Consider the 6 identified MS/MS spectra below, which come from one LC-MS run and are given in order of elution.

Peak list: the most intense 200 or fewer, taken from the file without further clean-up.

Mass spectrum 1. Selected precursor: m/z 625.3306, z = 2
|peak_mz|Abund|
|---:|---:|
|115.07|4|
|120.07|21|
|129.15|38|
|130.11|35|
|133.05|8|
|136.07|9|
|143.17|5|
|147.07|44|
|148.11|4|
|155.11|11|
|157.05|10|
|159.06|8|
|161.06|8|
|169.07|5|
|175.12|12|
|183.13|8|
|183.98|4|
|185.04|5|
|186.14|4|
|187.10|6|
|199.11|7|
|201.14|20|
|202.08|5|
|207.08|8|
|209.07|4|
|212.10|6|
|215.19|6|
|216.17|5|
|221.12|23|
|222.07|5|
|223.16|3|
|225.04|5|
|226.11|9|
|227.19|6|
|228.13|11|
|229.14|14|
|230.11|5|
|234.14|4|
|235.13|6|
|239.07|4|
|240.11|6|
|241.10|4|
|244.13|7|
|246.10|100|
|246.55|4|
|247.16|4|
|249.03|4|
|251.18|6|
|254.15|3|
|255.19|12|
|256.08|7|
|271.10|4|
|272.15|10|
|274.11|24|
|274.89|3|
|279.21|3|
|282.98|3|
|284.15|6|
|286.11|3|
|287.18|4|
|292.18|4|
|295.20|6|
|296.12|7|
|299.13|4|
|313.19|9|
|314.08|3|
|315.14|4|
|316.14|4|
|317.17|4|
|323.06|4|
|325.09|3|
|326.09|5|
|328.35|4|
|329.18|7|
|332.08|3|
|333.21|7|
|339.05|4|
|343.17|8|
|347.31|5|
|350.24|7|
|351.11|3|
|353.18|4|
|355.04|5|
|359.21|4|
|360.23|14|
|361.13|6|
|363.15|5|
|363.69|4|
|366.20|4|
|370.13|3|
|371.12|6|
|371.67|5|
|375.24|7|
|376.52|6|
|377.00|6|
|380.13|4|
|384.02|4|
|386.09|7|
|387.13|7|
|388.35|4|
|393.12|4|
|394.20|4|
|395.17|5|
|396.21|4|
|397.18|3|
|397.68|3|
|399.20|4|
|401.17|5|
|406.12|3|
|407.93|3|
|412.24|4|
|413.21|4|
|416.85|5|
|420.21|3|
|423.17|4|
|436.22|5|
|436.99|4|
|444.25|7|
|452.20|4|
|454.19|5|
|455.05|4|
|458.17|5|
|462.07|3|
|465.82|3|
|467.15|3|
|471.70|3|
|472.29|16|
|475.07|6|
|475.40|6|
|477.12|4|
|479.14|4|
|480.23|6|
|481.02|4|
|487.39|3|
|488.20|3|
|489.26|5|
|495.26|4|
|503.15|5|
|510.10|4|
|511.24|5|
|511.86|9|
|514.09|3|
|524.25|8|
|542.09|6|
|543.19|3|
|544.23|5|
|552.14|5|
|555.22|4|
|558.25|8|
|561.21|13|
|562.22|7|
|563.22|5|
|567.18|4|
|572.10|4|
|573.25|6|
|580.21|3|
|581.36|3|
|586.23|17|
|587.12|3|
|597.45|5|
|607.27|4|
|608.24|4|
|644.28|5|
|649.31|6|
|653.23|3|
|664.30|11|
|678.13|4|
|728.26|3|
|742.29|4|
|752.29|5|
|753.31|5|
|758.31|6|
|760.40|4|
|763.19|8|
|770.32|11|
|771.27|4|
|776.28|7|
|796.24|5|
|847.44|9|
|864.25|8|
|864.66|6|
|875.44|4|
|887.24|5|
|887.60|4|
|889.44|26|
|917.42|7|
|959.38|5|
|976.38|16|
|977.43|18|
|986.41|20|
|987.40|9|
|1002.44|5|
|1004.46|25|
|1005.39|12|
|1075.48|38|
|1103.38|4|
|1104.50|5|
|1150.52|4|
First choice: VESRNPSFSVK
ID confidence: 99%
Theoretical neutral mass: 1248.6463 Da; Explained intensity: 33%; Backbone bonds with an ion: 7 of 10; Order taken from the database: E2-R4, P6-S7
Fragment assignments: 147.07 y1+, 246.10 y2+, 333.21 y3+, 480.23 y4+, 664.30 y6+, 1150.52 y10+, 472.29 b4+, 586.23 b5+, 770.32 b7+, 1004.46 b9+, 129.15 y1-H2O+, 228.13 y2-H2O+, 760.40 y7-H2O+, 454.19 b4-H2O+, 752.29 b7-H2O+, 753.31 b7-NH3+, 986.41 b9-H2O+, 201.14 a2+, 444.25 a4+, 558.25 a5+, 889.44 a8+, 1075.48 a10+, 229.14 b2+ or y2-NH3+, 120.07 imm(F), 587.12 b5+ iso1, 771.27 b7+ iso1, 1005.39 b9+ iso1

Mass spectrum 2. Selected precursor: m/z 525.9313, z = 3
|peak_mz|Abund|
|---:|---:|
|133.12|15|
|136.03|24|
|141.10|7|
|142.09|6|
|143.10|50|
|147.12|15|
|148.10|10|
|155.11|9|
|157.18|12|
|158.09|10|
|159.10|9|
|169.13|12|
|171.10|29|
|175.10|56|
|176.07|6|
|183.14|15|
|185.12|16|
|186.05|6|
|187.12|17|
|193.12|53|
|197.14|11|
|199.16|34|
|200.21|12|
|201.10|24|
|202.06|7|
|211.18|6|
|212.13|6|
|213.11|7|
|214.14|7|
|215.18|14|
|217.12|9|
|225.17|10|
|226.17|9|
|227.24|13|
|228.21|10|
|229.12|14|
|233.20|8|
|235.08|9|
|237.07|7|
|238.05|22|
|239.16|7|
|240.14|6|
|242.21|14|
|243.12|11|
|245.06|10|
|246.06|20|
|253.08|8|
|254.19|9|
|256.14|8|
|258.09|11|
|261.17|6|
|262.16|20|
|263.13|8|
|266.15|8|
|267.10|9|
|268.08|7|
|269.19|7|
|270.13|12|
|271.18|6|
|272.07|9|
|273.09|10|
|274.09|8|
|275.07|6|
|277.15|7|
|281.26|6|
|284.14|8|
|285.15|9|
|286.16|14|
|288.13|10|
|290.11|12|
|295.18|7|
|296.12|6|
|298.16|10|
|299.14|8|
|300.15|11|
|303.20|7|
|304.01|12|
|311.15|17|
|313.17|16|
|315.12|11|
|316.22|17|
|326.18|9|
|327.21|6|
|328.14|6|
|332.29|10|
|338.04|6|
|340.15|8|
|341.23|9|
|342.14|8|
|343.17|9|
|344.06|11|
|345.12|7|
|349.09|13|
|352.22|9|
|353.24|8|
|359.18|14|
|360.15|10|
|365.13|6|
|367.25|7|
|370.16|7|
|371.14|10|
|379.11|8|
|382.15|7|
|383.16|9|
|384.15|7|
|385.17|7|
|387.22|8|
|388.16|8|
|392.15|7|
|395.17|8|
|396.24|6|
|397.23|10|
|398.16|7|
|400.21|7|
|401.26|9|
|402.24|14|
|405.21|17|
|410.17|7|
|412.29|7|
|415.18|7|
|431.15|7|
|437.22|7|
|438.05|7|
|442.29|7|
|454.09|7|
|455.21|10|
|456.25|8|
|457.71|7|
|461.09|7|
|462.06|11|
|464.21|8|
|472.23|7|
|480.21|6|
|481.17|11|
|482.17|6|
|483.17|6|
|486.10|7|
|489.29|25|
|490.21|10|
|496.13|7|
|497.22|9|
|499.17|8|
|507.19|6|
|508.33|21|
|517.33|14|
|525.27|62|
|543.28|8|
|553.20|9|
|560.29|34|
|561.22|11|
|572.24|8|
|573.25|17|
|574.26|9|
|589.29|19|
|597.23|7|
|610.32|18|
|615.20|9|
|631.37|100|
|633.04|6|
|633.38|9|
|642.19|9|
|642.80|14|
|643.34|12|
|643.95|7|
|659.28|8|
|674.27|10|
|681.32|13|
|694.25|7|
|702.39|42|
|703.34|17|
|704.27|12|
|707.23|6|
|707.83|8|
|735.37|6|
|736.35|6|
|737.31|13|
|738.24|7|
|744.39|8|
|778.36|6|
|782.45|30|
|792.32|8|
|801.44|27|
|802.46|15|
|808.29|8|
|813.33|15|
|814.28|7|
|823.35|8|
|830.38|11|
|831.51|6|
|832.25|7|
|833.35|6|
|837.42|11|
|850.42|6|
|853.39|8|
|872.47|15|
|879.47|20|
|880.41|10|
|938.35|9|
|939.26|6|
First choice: C(+57.02)EDLDAAGIAASVKR
ID confidence: 99%
Theoretical neutral mass: 1574.7723 Da; Explained intensity: 16%; Backbone bonds with an ion: 10 of 14; Order taken from the database: C1-E2, D3-A6
Fragment assignments: 175.10 y1+, 303.20 y2+, 402.24 y3+, 489.29 y4+, 560.29 y5+, 631.37 y6+, 744.39 y7+, 801.44 y8+, 401.26 y8++, 872.47 y9+, 290.11 b2+, 832.25 b8+, 272.07 b2-H2O+, 615.20 b5-H2O+, 490.21 y4+ iso1, 561.22 y5+ iso1, 802.46 y8+ iso1

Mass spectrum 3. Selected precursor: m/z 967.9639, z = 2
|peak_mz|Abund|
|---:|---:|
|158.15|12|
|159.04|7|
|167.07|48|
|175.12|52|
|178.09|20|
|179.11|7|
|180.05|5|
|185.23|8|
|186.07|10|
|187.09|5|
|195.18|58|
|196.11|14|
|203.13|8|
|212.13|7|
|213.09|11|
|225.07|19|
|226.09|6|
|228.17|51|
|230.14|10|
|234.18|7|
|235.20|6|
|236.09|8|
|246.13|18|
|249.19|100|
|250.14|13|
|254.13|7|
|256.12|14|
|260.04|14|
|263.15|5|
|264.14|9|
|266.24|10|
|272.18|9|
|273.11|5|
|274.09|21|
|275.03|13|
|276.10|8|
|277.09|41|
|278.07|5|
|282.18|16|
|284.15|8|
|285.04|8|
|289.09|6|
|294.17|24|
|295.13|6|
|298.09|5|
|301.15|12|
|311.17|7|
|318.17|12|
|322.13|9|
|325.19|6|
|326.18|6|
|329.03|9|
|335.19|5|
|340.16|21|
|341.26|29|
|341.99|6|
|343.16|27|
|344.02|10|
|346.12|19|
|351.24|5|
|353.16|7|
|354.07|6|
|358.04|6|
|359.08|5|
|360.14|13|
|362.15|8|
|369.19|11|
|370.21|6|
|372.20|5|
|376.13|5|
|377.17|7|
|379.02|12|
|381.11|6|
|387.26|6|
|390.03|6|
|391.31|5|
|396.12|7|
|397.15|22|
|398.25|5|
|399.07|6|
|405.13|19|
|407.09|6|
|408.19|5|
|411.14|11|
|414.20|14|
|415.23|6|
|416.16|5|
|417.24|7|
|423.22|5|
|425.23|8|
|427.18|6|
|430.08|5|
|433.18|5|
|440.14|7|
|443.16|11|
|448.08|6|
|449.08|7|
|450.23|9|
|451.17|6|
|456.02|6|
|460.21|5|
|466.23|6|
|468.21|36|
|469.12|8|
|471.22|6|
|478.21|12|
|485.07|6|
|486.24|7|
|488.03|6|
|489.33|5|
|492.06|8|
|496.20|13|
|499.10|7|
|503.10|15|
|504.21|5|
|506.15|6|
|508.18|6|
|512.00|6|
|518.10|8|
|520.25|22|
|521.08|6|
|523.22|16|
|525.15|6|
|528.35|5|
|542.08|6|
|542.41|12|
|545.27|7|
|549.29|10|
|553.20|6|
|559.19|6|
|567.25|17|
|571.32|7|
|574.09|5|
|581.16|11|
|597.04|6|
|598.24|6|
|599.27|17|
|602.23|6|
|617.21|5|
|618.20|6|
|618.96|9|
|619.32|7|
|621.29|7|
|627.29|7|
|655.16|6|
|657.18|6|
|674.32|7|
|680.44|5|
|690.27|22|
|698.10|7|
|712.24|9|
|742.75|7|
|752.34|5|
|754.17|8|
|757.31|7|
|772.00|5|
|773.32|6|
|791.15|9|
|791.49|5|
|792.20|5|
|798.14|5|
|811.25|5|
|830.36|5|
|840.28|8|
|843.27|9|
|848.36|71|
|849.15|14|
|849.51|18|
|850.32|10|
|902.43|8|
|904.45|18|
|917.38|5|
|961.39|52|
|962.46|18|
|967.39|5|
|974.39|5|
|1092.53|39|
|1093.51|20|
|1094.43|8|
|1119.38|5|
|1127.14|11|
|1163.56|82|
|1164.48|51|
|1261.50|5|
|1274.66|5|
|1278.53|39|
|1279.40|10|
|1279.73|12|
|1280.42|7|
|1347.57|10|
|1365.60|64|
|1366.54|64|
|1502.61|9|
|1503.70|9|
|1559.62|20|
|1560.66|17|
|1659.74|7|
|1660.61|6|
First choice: YLVGHSDAMIGTAVC(+57.02)NAR
ID confidence: 99%
Theoretical neutral mass: 1933.9139 Da; Explained intensity: 40%; Backbone bonds with an ion: 16 of 17; Order taken from the database: Y1-L2
Fragment assignments: 175.12 y1+, 246.13 y2+, 360.14 y3+, 520.25 y4+, 619.32 y5+, 690.27 y6+, 791.49 y7+, 848.36 y8+, 961.39 y9+, 1092.53 y10+, 1163.56 y11+, 1278.53 y12+, 1365.60 y13+, 1502.61 y14+, 1559.62 y15+, 277.09 b2+, 376.13 b3+, 433.18 b4+, 843.27 b8+, 974.39 b9+, 228.17 y2-H2O+, 343.16 y3-NH3+, 602.23 y5-NH3+, 773.32 y7-H2O+, 1261.50 y12-NH3+, 1347.57 y13-H2O+, 249.19 a2+, 405.13 a4+, 521.08 y4+ iso1, 962.46 y9+ iso1, 1093.51 y10+ iso1, 1164.48 y11+ iso1, 1279.40 y12+ iso1, 1366.54 y13+ iso1, 1503.70 y14+ iso1, 1560.66 y15+ iso1

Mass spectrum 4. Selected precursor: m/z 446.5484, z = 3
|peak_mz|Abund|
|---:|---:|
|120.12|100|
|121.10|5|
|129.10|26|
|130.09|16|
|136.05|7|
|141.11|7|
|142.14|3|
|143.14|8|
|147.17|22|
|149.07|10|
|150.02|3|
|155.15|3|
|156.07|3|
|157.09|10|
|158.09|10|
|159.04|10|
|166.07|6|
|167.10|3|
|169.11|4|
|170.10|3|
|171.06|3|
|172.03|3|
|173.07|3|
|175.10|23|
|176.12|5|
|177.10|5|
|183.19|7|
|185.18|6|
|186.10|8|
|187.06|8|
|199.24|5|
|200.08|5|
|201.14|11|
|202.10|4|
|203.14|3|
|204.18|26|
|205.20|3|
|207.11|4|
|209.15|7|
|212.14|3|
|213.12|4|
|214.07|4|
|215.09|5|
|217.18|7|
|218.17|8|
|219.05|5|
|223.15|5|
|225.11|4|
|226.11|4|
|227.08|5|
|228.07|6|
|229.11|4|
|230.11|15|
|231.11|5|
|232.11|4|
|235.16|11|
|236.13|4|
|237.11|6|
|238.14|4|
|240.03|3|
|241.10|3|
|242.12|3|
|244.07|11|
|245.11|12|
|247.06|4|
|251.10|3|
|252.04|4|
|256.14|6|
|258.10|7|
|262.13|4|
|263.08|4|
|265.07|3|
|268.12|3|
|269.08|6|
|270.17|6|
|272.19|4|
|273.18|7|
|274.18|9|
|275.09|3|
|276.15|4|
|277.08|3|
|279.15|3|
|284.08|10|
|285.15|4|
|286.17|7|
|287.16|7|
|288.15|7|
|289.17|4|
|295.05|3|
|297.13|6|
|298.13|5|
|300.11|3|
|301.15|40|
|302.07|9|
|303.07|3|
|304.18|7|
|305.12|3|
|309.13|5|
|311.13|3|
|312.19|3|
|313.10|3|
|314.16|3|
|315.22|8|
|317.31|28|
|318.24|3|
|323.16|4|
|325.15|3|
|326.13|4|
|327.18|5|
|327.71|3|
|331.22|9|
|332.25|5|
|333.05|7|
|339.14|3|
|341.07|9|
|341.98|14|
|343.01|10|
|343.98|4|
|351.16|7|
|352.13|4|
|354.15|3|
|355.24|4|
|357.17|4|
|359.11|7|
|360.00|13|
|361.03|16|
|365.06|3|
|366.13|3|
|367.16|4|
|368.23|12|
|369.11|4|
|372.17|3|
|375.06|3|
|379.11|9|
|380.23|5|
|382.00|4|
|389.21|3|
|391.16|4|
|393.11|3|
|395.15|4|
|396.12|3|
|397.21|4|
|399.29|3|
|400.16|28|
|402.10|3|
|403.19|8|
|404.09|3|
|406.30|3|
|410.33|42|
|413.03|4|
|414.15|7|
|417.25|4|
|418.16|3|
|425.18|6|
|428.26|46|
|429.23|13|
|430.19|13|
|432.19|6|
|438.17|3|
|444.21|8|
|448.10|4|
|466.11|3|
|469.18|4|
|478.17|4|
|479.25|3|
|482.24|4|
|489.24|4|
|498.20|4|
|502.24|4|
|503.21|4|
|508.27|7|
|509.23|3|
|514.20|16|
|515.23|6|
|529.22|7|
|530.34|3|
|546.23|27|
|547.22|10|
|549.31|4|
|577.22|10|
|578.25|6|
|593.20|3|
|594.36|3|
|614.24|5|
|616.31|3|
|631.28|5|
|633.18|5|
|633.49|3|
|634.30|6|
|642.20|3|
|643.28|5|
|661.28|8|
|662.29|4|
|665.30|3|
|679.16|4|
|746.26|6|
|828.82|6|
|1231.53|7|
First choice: YHVNFMGGDLGK
ID confidence: 99%
Theoretical neutral mass: 1336.6234 Da; Explained intensity: 27%; Backbone bonds with an ion: 9 of 11; Order taken from the database: Y1-H2, G8-D9
Fragment assignments: 147.17 y1+, 204.18 y2+, 317.31 y3+, 159.04 y3++, 489.24 y5+, 245.11 y5++, 546.23 y6+, 301.15 b2+, 400.16 b3+, 514.20 b4+, 661.28 b5+, 331.22 b5++, 129.10 y1-H2O+, 186.10 y2-H2O+, 120.12 imm(F), 515.23 b4+ iso1, 547.22 y6+ iso1, 662.29 b5+ iso1

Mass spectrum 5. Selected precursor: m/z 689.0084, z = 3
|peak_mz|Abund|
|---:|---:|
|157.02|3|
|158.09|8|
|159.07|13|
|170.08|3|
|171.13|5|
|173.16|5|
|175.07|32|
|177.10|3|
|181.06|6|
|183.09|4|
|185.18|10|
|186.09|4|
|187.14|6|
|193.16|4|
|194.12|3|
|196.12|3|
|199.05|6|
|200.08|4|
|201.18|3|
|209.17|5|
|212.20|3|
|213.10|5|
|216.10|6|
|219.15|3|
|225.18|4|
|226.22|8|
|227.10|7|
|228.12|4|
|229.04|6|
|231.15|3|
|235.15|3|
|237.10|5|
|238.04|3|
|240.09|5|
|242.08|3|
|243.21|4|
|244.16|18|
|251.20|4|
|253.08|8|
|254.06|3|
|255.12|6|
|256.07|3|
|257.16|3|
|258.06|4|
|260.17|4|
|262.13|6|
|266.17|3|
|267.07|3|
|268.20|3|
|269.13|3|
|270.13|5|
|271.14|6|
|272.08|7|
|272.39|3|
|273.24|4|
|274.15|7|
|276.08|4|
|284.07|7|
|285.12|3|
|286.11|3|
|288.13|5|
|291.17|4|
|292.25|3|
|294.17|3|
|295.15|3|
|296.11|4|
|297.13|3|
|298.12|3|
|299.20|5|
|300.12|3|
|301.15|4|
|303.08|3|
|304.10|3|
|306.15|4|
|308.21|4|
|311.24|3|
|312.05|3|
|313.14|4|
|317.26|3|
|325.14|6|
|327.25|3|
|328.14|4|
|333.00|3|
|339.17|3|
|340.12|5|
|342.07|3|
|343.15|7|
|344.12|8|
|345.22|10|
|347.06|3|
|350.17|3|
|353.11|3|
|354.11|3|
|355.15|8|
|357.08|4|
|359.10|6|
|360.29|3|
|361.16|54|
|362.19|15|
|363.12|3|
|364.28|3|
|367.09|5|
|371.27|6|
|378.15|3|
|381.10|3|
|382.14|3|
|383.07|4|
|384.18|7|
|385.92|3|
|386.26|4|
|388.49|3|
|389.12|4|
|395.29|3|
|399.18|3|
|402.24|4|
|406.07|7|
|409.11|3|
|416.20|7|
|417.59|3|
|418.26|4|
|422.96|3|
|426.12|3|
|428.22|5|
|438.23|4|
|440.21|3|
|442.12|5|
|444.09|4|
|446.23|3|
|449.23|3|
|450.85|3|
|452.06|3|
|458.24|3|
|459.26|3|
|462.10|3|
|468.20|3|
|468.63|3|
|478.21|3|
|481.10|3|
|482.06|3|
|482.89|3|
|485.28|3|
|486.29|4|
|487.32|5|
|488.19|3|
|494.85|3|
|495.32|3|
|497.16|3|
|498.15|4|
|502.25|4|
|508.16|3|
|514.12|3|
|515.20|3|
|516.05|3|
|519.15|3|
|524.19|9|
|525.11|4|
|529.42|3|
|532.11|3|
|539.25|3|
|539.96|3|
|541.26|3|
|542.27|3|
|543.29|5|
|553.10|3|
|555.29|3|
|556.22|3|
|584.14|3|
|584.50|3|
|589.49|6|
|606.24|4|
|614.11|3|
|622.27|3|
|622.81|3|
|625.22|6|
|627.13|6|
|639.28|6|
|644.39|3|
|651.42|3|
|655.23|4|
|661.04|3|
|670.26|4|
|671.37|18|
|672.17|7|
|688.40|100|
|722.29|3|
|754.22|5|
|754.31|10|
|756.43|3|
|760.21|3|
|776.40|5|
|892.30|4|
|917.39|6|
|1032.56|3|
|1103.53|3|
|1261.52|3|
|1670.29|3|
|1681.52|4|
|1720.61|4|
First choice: NLREAIGYADSVHDYVSR
ID confidence: 99%
Theoretical neutral mass: 2064.0025 Da; Explained intensity: 22%; Backbone bonds with an ion: 11 of 17; Order taken from the database: N1-R3, E4-G7, S11-V12
Fragment assignments: 175.07 y1+, 262.13 y2+, 361.16 y3+, 181.06 y3++, 524.19 y4+, 639.28 y5+, 776.40 y6+, 539.25 y9++, 384.18 b3+, 754.31 b7+, 917.39 b8+, 1103.53 b10+, 158.09 y1-NH3+, 244.16 y2-H2O+, 343.15 y3-H2O+, 344.12 y3-NH3+, 622.27 y5-NH3+, 367.09 b3-NH3+, 543.29 b10-H2O++, 362.19 y3+ iso1, 525.11 y4+ iso1

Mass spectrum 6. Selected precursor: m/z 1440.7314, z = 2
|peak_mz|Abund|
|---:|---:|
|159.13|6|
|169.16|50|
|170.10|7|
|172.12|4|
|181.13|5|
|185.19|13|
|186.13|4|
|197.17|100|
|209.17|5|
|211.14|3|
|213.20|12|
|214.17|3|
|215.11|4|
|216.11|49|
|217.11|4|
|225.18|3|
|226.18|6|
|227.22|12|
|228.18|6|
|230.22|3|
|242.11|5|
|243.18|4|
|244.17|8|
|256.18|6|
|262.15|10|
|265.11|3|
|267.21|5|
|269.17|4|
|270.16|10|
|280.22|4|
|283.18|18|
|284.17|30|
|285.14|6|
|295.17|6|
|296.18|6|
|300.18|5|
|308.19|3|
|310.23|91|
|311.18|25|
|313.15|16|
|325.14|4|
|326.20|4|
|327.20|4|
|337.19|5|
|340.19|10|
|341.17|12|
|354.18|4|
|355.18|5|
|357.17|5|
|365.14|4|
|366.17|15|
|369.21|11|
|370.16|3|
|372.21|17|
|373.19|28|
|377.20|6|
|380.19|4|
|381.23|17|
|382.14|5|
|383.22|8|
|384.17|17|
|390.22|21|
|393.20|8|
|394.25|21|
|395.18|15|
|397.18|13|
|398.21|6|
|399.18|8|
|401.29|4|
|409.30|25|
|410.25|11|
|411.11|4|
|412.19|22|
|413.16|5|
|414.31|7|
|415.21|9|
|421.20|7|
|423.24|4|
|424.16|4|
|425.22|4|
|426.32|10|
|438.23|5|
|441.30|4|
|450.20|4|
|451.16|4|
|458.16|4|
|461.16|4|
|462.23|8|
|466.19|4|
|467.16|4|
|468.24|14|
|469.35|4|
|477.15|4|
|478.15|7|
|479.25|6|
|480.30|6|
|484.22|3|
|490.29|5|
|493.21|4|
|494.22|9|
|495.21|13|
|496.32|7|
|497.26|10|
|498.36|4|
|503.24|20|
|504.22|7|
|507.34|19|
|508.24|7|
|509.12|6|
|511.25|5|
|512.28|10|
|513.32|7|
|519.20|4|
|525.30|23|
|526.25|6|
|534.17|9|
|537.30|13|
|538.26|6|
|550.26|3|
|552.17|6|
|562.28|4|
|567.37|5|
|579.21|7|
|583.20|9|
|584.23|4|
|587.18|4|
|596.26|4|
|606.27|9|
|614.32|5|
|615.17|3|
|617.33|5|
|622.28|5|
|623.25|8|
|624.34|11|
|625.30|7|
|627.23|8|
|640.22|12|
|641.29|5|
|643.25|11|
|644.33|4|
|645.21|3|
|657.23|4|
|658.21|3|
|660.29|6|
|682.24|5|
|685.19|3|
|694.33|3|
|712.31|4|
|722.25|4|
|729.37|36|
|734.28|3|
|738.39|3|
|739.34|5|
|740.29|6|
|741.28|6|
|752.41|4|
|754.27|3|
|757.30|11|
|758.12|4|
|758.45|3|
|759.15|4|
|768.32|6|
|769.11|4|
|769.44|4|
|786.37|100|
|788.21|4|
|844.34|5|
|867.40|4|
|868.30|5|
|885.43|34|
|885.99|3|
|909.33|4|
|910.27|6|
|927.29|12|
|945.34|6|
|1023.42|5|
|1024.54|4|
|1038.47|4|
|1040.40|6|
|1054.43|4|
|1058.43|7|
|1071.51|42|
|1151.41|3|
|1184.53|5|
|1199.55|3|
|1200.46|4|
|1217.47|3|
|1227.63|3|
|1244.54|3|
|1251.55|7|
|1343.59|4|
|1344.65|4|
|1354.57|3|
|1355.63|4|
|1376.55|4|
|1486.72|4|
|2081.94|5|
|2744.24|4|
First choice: SQPVLVQPGQTGAMNSTLWVGPEIQDK
ID confidence: 99%
Theoretical neutral mass: 2879.4487 Da; Explained intensity: 32%; Backbone bonds with an ion: 15 of 26; Order taken from the database: S1-Q2, P8-M14, N15-T17, P22-E23, D26-K27
Fragment assignments: 262.15 y2+, 390.22 y3+, 503.24 y4+, 729.37 y6+, 786.37 y7+, 885.43 y8+, 1071.51 y9+, 1184.53 y10+, 1486.72 y13+, 216.11 b2+, 313.15 b3+, 412.19 b4+, 525.30 b5+, 624.34 b6+, 752.41 b7+, 244.17 y2-H2O+, 372.21 y3-H2O+, 373.19 y3-NH3+, 614.32 y5-H2O+, 712.31 y6-NH3+, 768.32 y7-H2O+, 867.40 y8-H2O+, 1355.63 y12-NH3+, 295.17 b3-H2O+, 394.25 b4-H2O+, 507.34 b5-H2O+, 606.27 b6-H2O+, 384.17 a4+, 497.26 a5+, 596.26 a6+, 159.13 imm(W), 413.16 b4+ iso1, 504.22 y4+ iso1, 526.25 b5+ iso1

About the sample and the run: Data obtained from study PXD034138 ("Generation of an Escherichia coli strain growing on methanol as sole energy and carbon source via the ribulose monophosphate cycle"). The sample was taken from Escherichia coli. The study compares the proteome of an ancestral methanol-dependent Escherichia coli strain (BW25113 ΔfrmA ΔtpiA expressing mdh, hps and phi) grown on methanol plus pyruvate with that of an evolved synthetic methylotroph grown on methanol alone. Five biological replicate cultures per strain were harvested at mid-exponential phase and analysed by label-free proteomics. Recorded for this sample: material: cells. Digestion was done with trypsin. MS used: Orbitrap Fusion Lumos. Fragment tolerance: 0.5 m/z.